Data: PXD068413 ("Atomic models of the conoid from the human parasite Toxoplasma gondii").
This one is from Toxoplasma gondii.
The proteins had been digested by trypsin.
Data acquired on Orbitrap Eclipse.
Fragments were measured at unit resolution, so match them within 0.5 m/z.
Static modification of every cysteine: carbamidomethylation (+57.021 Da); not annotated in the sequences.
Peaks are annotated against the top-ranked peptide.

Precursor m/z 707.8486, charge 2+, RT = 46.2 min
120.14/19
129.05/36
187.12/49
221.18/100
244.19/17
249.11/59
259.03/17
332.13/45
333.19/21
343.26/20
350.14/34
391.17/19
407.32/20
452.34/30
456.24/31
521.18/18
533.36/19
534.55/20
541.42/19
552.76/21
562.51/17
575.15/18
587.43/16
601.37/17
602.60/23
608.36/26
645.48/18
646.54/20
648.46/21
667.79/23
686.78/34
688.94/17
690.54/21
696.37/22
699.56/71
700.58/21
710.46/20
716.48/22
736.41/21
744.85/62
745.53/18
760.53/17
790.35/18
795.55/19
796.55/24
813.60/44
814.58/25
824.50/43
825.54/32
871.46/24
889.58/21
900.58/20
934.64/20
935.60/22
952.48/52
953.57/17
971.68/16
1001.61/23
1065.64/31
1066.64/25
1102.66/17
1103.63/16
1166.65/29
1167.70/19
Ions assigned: immonium F at 120.14, y1-18 at 129.05, a2 at 221.18, b2 at 249.11, b3-18 at 332.13, b3 at 350.14, y4 at 452.34, y5-18 or y10^2+ at 533.36, y6 at 608.36, b7-17 at 790.35, y8 at 824.50, y9 at 952.48, y9 13C at 953.57, y10 at 1065.64, y10 13C at 1066.64, y11 at 1166.65
What it could be:
  TFTLQDTGVGM[+15.9949]TK, probability 0.99
Mods: oxidation on M11; Formula: C60H99N15O22S; Monoisotopic mass: 1413.6810 Da; Mass error: +1.2 ppm; Intensity explained: 34%; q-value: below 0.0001; Organism: Toxoplasma gondii; Measured neutral mass: 1413.683 Da